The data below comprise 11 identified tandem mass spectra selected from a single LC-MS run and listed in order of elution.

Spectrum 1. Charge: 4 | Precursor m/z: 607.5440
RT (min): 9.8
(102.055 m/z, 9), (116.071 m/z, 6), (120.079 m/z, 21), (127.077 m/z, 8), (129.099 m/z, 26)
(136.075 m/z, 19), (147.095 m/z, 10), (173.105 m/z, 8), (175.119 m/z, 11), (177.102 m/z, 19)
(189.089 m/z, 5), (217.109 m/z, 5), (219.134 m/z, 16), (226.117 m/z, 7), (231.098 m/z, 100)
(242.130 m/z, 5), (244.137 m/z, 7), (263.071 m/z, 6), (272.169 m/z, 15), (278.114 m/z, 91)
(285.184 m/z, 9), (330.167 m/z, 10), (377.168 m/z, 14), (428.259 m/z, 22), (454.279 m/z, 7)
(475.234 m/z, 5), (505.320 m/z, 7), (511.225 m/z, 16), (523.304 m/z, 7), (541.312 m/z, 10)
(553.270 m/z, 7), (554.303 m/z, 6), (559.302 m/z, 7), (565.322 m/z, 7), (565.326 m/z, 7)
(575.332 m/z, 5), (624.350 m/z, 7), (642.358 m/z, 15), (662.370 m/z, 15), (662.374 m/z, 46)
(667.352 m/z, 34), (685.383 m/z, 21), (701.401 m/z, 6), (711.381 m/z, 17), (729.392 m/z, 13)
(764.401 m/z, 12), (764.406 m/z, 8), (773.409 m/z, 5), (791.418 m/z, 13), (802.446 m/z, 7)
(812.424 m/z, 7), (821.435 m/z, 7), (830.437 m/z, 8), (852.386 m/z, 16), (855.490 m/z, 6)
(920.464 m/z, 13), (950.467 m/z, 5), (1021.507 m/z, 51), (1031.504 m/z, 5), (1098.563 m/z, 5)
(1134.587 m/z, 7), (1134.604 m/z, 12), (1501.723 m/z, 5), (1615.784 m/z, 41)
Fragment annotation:
  175.119 y1 +R
  272.169 y2 +P
  428.259 y4 +GV
  565.322 y5 +H
  662.374 y6 +P
  791.418 y7 +E
  920.464 y8 +E
  1021.507 y9 +T
  1134.587 y10 +I
  454.279 b4
  541.312 b5 +S
  642.358 b6 +T
  729.392 b7 +S
  830.437 b8 +T
  1031.504 b10 +SN
  773.409 y7-H2O
  523.304 b5-H2O
  624.350 b6-H2O
  711.381 b7-H2O
  812.424 b8-H2O
  802.446 a8
  377.168 STST internal
  102.055 Imm-E
Proposed peptides:
  RPSLSTSTSNDM[+15.9949]ITEEPHGVPR 99%
Chemical formula: C99H163N31O38S
Monoisotopic mass: 2426.1496 Da
Matched intensity: 33%
Residues the ladder does not order: R1-L4, S9-N10, D11-M12, G19-V20

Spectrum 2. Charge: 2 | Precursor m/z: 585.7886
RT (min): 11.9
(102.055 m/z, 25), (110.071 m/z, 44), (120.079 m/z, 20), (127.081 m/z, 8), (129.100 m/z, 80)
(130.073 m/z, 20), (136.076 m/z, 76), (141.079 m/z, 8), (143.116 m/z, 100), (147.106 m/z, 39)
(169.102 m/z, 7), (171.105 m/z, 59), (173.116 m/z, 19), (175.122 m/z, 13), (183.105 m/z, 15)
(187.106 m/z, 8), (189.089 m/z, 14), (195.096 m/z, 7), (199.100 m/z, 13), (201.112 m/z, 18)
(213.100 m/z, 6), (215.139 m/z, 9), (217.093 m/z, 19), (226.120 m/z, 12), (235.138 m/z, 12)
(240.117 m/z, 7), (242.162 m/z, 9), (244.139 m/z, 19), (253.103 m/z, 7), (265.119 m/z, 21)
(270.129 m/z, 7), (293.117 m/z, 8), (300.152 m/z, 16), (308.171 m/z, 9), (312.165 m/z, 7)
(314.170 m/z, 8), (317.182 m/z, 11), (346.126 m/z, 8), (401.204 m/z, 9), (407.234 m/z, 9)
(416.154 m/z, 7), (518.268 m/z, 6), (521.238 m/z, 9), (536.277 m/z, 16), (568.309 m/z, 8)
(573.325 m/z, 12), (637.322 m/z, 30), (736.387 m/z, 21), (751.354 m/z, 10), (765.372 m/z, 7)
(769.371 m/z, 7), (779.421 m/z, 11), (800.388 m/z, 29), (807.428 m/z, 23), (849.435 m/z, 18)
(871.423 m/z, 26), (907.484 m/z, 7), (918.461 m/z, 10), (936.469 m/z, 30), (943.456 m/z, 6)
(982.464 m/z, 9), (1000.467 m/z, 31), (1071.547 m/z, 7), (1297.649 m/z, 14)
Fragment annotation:
  407.234 y3 +M[+15.9949]IK
  536.277 y4 +E
  637.322 y5 +T
  800.388 y6 +Y
  871.423 y7 +A
  1000.467 y8 +E
  300.152 b3 +AVE
  518.268 y4-H2O
  573.325 y5-CH4SO
  736.387 y6-CH4SO
  807.428 y7-CH4SO
  936.469 y8-CH4SO
  982.464 y8-H2O
  143.116 a2
  102.055 Imm-E
  136.076 Imm-Y
Proposed peptides:
  AVEAYTEM[+15.9949]IK 99%
Chemical formula: C51H83N11O18S
Monoisotopic mass: 1169.5638 Da
Matched intensity: 40%
Residues the ladder does not order: A1-V2, M8-K10

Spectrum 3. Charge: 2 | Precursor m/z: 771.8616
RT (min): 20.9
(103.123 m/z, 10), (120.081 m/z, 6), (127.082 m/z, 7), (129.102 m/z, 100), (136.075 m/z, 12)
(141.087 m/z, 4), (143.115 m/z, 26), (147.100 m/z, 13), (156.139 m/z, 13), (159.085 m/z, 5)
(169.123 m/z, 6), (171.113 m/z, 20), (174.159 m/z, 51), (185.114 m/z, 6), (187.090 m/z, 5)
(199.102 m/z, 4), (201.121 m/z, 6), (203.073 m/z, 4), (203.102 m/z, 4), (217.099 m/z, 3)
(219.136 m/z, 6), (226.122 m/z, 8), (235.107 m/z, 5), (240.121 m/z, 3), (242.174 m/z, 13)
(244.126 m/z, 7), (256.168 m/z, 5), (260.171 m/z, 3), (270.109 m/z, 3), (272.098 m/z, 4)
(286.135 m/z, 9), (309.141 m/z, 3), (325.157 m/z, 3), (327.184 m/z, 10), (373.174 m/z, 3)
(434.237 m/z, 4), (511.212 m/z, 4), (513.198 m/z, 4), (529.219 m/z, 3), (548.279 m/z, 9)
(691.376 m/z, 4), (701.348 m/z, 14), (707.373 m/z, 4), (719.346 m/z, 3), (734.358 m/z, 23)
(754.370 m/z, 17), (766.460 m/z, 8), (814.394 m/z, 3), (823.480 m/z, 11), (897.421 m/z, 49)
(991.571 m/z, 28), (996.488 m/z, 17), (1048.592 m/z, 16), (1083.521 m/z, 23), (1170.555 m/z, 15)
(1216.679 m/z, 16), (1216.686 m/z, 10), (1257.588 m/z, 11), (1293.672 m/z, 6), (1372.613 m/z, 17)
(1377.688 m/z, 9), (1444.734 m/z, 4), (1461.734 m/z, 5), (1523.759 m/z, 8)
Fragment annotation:
  434.237 y4
  548.279 y5 +N
  734.358 y6 +W
  897.421 y7 +Y
  996.488 y8 +V
  1083.521 y9 +S
  1170.555 y10 +S
  1257.588 y11 +S
  1372.613 y12 +D
  171.113 b2 +AV
  373.174 b4 +DS
  136.075 Imm-Y
Proposed peptides:
  AVDSSSVYWNASTR 99%
Chemical formula: C66H99N19O24
Monoisotopic mass: 1541.7110 Da
Matched intensity: 28%
Residues the ladder does not order: A1-V2, A11-R14

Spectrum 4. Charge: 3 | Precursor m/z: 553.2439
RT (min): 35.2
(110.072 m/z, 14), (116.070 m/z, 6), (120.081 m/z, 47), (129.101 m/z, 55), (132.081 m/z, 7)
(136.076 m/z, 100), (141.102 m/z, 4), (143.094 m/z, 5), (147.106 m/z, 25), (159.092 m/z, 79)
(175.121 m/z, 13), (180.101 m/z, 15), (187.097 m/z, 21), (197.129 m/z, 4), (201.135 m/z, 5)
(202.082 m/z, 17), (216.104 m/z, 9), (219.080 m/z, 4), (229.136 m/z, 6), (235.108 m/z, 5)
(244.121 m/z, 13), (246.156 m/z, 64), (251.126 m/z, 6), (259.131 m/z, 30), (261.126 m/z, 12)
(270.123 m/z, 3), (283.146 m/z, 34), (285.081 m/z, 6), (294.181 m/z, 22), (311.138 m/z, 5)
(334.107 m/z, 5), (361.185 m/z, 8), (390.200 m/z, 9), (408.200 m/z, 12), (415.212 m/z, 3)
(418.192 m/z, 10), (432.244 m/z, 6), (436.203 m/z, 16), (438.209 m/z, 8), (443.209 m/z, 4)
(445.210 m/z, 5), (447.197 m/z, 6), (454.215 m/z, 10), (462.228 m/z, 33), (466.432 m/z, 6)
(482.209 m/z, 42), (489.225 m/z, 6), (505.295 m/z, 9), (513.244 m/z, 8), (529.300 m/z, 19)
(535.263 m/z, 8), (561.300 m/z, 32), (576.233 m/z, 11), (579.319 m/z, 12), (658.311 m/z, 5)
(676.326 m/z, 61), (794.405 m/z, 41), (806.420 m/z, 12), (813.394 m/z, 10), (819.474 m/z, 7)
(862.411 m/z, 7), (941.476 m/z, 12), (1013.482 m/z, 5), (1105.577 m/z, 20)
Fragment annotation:
  175.121 y1 +R
  246.156 y2 +A
  361.185 y3 +D
  462.228 y4 +T
  561.300 y5 +V
  676.326 y6 +D
  862.411 y7 +W
  261.126 b2 +IM[+15.9949]
  447.197 b4 +AD
  576.233 b5 +E
  445.210 y4-NH3
  658.311 y6-H2O
  197.129 b2-CH4SO
  334.107 M[+15.9949]AD internal
  136.076 Imm-Y
  159.092 Imm-W
Proposed peptides:
  IM[+15.9949]ADEYGWDVTDAR 99%
Chemical formula: C71H104N18O26S
Monoisotopic mass: 1656.7090 Da
Matched intensity: 40%
Residues the ladder does not order: I1-M2, A3-D4, Y6-G7

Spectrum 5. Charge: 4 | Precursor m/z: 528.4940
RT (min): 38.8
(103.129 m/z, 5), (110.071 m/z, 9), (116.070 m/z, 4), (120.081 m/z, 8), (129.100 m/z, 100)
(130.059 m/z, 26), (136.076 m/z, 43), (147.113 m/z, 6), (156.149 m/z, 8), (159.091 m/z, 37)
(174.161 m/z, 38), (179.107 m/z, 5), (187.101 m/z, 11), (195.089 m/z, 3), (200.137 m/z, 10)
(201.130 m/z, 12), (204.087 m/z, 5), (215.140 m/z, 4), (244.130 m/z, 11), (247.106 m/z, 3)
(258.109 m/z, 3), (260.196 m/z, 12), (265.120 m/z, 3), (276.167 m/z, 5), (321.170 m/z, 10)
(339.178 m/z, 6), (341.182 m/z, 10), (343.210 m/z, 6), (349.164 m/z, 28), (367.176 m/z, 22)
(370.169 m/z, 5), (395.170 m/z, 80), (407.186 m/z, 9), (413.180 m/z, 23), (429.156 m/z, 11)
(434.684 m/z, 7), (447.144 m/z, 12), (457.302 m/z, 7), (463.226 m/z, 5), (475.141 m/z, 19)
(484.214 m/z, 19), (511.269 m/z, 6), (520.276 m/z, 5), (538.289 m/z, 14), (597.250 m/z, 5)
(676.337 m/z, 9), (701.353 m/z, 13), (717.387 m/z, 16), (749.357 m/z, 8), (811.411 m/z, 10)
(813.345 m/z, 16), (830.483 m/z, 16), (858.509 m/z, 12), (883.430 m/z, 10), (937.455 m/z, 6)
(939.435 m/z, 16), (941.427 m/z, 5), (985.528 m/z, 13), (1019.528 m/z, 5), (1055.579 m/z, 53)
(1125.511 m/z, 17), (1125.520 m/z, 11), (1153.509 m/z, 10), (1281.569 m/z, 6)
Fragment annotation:
  260.196 y2 +KL
  538.289 y4 +YD
  701.353 y5 +Y
  195.089 b2 +HG
  813.345 b7
  407.186 b7^2
  484.214 b9^2 +PG
  1153.509 b10 +W
  1281.569 b11 +Q
  520.276 y4-H2O
  941.427 y7-NH3
  749.357 b7-CH4SO
  1125.511 a10
  110.071 Imm-H
  136.076 Imm-Y
  159.091 Imm-W
Proposed peptides:
  HGM[+15.9949]KDEVPGWQEYYDKL 99%
Chemical formula: C95H135N23O30S
Monoisotopic mass: 2109.9466 Da
Matched intensity: 24%
Residues the ladder does not order: H1-G2, M3-V7, P8-G9, Y14-D15, K16-L17

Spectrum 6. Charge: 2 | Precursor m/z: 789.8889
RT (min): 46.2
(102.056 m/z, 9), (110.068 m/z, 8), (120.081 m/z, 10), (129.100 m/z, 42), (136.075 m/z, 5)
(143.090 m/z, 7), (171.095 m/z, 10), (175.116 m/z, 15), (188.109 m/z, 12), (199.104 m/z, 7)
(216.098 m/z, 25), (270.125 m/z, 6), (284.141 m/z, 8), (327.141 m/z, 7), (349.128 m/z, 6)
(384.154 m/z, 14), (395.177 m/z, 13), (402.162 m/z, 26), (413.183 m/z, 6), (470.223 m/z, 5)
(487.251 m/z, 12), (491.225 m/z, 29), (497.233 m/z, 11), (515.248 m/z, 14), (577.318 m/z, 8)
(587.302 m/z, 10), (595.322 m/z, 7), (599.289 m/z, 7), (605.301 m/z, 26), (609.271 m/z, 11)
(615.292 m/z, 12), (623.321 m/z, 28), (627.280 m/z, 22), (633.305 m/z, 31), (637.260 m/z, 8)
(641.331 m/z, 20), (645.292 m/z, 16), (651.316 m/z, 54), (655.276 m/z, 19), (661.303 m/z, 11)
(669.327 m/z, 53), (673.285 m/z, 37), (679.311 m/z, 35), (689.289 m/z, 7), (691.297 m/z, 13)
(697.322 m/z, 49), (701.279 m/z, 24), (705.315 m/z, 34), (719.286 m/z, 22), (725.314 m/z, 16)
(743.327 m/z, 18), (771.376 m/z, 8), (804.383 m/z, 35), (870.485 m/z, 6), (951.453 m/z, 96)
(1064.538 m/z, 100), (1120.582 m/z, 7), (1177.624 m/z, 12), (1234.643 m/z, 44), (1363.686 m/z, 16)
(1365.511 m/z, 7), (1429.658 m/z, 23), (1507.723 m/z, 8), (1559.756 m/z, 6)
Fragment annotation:
  175.116 y1 +R
  491.225 y4 +SND
  705.315 y6 +VD
  804.383 y7 +V
  951.453 y8 +F
  1064.538 y9 +I
  1177.624 y10 +I
  1234.643 y11 +G
  1363.686 y12 +E
  216.098 b2 +NT
  402.162 b4 +EG
  515.248 b5 +I
  384.154 b4-H2O
  497.233 b5-H2O
  487.251 a5
  102.056 Imm-E
  120.081 Imm-F
Proposed peptides:
  NTEGIIFVVDSNDR 99%
Chemical formula: C67H107N19O25
Monoisotopic mass: 1577.7686 Da
Matched intensity: 39%
Residues the ladder does not order: N1-T2, V9-D10, S11-D13

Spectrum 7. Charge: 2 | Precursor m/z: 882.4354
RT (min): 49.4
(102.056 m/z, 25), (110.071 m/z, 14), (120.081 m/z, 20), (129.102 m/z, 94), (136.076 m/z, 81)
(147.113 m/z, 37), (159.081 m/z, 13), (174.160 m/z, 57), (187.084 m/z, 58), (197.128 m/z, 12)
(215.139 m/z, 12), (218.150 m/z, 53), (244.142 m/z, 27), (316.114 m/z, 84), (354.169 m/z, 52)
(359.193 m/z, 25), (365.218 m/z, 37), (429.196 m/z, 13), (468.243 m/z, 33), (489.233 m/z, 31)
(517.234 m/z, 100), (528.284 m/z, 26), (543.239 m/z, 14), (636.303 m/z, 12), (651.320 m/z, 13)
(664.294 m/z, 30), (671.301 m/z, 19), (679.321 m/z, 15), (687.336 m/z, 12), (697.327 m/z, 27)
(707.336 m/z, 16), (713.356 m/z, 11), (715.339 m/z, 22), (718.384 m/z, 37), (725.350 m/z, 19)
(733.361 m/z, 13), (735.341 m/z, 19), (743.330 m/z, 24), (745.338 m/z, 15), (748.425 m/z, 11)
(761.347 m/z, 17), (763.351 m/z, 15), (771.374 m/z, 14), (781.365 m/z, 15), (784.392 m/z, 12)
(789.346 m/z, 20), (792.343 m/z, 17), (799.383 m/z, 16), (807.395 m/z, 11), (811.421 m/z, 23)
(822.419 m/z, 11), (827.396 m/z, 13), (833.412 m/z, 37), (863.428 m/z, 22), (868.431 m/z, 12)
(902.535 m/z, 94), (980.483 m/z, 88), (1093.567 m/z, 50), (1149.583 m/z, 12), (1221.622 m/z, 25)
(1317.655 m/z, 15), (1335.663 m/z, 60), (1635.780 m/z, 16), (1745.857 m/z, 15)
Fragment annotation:
  147.113 y1 +K
  218.150 y2 +A
  468.243 y4 +SY
  718.384 y6 +HI
  833.412 y7 +D
  980.483 y8 +F
  1093.567 y9 +I
  1221.622 y10 +Q
  1335.663 y11 +N
  316.114 b3 +ADE
  429.196 b4 +I
  543.239 b5 +N
  671.301 b6 +Q
  784.392 b7 +I
  129.102 y1-H2O
  1317.655 y11-H2O
  102.056 Imm-E
  110.071 Imm-H
  120.081 Imm-F
  136.076 Imm-Y
Proposed peptides:
  ADEINQIFDHISYAK 99%
Chemical formula: C79H118N20O26
Monoisotopic mass: 1762.8526 Da
Matched intensity: 44%
Residues the ladder does not order: A1-E3, H10-I11, S12-Y13

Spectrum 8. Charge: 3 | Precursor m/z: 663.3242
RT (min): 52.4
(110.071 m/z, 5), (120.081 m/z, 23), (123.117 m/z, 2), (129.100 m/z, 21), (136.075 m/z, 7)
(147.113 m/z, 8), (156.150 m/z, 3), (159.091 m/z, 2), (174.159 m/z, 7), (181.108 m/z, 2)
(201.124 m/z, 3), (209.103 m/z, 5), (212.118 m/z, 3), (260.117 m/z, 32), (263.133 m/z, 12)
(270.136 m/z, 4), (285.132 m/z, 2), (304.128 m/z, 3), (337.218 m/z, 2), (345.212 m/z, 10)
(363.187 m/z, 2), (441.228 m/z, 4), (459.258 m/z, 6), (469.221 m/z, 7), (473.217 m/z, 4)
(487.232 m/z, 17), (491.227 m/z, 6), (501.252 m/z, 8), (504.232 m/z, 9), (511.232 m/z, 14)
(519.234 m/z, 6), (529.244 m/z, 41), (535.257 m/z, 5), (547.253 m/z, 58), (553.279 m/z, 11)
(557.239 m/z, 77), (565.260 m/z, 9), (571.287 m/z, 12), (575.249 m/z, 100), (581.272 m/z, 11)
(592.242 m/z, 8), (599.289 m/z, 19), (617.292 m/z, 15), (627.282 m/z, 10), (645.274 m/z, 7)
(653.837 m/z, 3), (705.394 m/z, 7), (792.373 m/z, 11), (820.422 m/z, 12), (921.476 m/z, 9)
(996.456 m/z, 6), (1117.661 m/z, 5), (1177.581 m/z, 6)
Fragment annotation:
  147.113 y1 +K
  345.212 y3 +PT
  459.258 y4 +N
  705.394 y6 +FV
  820.422 y7 +D
  921.476 y8 +T
  792.373 b6
  996.456 b8 +FG
  120.081 b2-H2O^2
  159.091 Imm-W
Proposed peptides:
  KQWSFDFGATDFVNPTK 90%
Chemical formula: C93H130N22O27
Monoisotopic mass: 1986.9476 Da
Matched intensity: 14%
Residues the ladder does not order: K1-D6, F7-G8, F12-V13, P15-T16

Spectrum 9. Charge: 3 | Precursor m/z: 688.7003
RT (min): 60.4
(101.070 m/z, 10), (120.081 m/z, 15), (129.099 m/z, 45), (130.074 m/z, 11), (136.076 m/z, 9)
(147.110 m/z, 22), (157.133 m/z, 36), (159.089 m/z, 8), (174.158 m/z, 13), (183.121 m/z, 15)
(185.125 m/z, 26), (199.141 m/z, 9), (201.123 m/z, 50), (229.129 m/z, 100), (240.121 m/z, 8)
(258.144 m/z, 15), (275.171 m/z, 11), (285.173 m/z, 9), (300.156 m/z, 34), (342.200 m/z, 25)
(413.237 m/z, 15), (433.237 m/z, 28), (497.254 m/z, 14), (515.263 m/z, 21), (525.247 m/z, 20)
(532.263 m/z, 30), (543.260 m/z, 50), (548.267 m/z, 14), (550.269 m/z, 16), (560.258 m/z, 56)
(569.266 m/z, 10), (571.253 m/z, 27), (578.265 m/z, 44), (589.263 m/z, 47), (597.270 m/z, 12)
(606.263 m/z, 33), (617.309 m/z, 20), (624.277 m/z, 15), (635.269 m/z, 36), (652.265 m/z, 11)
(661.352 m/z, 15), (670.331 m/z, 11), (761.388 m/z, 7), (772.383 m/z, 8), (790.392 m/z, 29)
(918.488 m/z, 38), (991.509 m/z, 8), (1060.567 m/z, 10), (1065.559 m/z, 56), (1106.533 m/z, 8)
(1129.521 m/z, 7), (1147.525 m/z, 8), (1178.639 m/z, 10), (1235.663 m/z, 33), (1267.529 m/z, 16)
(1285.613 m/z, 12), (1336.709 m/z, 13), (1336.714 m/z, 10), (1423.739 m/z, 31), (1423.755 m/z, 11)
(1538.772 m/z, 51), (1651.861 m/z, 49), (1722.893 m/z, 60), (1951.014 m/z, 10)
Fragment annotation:
  147.110 y1 +K
  275.171 y2 +Q
  433.237 y4 +SA
  548.267 y5 +D
  661.352 y6 +L
  790.392 y7 +E
  918.488 y8 +K
  1065.559 y9 +F
  1178.639 y10 +I
  1235.663 y11 +G
  1336.709 y12 +T
  1423.739 y13 +S
  1538.772 y14 +D
  1651.861 y15 +I
  1722.893 y16 +A
  1951.014 y18 +DI
  342.200 b3 +IDI
  413.237 b4 +A
  258.144 y2-NH3
  772.383 y7-H2O
  201.123 a2
  300.156 DIA internal
  101.070 Imm-Q
  120.081 Imm-F
Proposed peptides:
  IDIAIDSTGIFKELDSAQK 99%
Chemical formula: C91H150N22O32
Monoisotopic mass: 2063.0787 Da
Matched intensity: 43%
Residues the ladder does not order: D2-I3, S16-A17

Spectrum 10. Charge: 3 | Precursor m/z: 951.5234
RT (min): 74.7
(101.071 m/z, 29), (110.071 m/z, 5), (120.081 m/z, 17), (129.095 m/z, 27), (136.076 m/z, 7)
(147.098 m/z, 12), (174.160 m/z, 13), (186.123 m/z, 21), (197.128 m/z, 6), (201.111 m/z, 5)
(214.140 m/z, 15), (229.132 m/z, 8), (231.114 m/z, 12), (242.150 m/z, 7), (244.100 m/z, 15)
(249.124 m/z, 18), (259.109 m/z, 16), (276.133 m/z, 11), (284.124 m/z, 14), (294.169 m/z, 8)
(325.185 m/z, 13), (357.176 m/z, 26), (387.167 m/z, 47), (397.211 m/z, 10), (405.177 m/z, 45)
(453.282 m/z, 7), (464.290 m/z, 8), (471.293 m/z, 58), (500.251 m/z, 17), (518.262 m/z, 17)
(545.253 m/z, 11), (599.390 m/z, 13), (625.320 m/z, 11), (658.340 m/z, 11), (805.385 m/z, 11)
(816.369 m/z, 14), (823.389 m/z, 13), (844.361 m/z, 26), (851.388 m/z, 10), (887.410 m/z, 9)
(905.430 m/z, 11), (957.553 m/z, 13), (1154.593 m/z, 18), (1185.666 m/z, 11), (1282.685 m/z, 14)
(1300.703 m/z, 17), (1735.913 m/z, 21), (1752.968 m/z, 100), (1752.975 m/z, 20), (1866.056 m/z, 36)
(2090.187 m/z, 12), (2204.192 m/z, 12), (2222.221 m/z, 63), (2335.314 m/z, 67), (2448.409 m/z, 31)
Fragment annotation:
  471.293 y4
  599.390 y5 +K
  957.553 y8 +MNI
  1185.666 y10 +EV
  1300.703 y11 +D
  1752.968 y15
  1866.056 y16 +L
  2222.221 y19 +DQL
  2335.314 y20 +I
  2448.409 y21 +I
  405.177 b3 +EFQ
  518.262 b4 +I
  453.282 y4-H2O
  1282.685 y11-H2O
  2090.187 y18-NH3
  2204.192 y19-H2O
  259.109 b2-H2O
  387.167 b3-H2O
  500.251 b4-H2O
  249.124 a2
  197.128 PV internal
  242.150 QI internal
  276.133 FQ internal
  325.185 LPN internal
  357.176 IDQ internal
  101.071 Imm-Q
  120.081 Imm-F
Proposed peptides:
  EFQIIDQLLPNLKDEVMNIKPVQK 90%
Chemical formula: C129H214N32O38S
Monoisotopic mass: 2851.5518 Da
Matched intensity: 66%
Residues the ladder does not order: E1-Q3, D6-L8, P10-K13, E15-V16, M17-I19, P21-K24

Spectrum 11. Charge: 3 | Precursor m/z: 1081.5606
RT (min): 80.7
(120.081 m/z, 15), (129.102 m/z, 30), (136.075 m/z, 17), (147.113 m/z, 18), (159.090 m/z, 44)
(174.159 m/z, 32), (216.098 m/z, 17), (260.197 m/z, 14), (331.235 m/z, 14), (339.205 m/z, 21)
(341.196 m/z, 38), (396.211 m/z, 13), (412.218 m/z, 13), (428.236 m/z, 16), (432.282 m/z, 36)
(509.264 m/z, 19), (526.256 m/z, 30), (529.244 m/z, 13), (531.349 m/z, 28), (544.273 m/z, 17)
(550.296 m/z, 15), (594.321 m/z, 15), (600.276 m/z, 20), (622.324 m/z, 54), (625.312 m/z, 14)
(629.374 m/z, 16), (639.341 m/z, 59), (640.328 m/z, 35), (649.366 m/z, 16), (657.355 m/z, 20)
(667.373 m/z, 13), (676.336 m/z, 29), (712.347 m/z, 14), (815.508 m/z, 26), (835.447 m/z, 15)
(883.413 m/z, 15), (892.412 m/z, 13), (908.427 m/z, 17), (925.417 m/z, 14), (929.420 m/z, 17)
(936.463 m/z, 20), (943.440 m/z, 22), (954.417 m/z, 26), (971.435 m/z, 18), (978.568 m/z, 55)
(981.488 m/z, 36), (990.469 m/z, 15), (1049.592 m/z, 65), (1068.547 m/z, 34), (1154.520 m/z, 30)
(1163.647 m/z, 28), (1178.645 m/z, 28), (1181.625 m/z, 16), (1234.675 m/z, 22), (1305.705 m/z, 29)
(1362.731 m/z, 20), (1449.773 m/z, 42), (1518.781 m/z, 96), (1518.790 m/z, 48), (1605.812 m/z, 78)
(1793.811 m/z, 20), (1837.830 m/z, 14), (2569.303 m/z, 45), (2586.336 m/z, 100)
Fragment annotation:
  147.113 y1 +K
  260.197 y2 +L
  331.235 y3 +A
  432.282 y4 +T
  531.349 y5 +V
  815.508 y8 +NAV
  978.568 y9 +Y
  1049.592 y10 +A
  1178.645 y11 +E
  1518.781 y14 +PDQ
  1605.812 y15 +S
  2586.336 y24
  544.273 b6
  657.355 b7 +I
  129.102 y1-H2O
  2569.303 y24-NH3
  526.256 b6-H2O
  639.341 b7-H2O
  640.328 b7-NH3
  1305.705 b14-H2O
  216.098 NT internal
  339.205 IPQ internal
  136.075 Imm-Y
  159.090 Imm-W
Proposed peptides:
  LNTGASIPQIGLGTWQSPDQEAYNAVVTALK 90%
Chemical formula: C144H228N38O47
Monoisotopic mass: 3241.6619 Da
Matched intensity: 52%
Residues the ladder does not order: L1-S6, P8-Q16, P18-Q20, N24-V26

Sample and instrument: Proteins were proteolysed with trypsin.